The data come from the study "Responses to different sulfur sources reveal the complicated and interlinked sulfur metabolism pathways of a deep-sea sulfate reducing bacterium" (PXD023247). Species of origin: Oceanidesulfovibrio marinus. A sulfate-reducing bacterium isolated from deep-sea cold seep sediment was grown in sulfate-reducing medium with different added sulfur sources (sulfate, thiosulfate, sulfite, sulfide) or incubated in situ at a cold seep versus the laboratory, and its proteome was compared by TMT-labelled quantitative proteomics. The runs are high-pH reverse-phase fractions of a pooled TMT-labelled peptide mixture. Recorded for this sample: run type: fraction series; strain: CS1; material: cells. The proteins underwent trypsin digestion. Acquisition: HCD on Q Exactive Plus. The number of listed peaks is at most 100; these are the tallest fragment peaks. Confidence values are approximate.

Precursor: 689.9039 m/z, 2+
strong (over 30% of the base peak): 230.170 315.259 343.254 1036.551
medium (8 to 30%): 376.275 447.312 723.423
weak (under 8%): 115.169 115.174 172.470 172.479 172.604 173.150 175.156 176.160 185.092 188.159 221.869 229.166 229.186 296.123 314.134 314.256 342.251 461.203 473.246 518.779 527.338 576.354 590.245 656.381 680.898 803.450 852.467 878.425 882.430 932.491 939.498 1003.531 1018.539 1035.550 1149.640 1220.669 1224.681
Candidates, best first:
#1 [+229.1629]-IPSEFEAK[+229.1629] [secure]
PTMs: a TMT 6/10/11-plex tag on the N-terminus and a TMT 6/10/11-plex tag on K8; Chemical formula: C58[13C]8H105N11[15N]2O18; Monoisotopic mass: 1377.7910 Da; Intensity explained: 87%; Bonds covered: 7 of 7; Protein match: ArsR family transcriptional regulator (DQK91_17480, A0A6P1ZC63); Location: 18-25; Taxon: Oceanidesulfovibrio marinus; Precursor neutral mass: 1377.793 Da
Identified fragments: 376.275 y(1) | 447.312 y(2) | 576.354 y(3) | 723.423 y(4) | 852.467 y(5) | 939.498 y(6) | 1036.551 y(7) | 518.779 y(7) 2+ | 343.254 b(1) | 527.338 b(3) | 656.381 b(4) | 803.450 b(5) | 932.491 b(6) | 1003.531 b(7) | 1018.539 y(7)-H2O | 315.259 a(1) | 680.898 prec-H2O 2+ | 185.092 internal-PS | 296.123 internal-PSE-H2O | 314.134 internal-PSE | 461.203 internal-PSEF | 590.245 internal-PSEFE | 230.170 whole tag